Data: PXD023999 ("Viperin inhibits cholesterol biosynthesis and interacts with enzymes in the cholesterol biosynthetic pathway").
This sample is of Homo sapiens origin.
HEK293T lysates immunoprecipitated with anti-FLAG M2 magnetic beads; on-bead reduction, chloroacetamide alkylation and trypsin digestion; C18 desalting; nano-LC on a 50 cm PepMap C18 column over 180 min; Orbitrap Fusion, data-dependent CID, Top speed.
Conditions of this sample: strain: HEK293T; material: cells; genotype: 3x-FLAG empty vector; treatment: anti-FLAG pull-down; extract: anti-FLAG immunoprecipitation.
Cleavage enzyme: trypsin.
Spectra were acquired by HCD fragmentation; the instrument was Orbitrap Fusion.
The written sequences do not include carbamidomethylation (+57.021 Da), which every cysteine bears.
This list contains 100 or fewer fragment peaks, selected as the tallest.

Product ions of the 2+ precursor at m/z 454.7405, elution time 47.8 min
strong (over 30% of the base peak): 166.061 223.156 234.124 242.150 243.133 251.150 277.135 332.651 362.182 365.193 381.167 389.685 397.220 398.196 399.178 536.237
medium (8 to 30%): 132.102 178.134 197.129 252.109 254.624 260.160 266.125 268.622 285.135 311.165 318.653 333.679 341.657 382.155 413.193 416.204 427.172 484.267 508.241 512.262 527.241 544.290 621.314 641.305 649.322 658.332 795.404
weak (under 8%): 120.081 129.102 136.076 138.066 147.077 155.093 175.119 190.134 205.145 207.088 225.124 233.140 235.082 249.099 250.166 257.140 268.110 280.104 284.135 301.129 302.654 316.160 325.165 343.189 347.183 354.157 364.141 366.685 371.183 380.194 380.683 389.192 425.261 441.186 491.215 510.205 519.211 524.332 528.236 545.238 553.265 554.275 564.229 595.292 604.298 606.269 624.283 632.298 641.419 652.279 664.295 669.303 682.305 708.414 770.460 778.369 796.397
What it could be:
1. LHNFHQL | near certain
Mods: none | Intensity explained: 44% | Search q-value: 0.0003 | From protein: Protein arginine N-methyltransferase 5 (PRMT5, O14744) | Protein positions: 506-512 | Protein's organism: Homo sapiens
Labelled peaks: 120.08 (imm. F), 132.10 (y1), 223.16 (a2), 233.14 (b2-H2O), 242.15 (y2-H2O), 243.13 (y2-NH3), 251.15 (b2), 260.16 (y2), 316.16 (b5-H2O^2), 325.17 (b5^2), 347.18 (b3-H2O), 365.19 (b3), 380.19 (y3-NH3), 380.68 (b6-NH3^2), 389.19 (b6^2), 389.69 (y6-NH3^2), 397.22 (y3), 398.20 (y6^2), 399.18 (int HNF), 413.19 (int FHQ), 484.27 (a4), 512.26 (b4), 536.24 (int HNFH), 544.29 (y4), 632.30 (b5-NH3), 641.31 (y5-NH3), 649.32 (b5), 658.33 (y5), 778.37 (y6-NH3)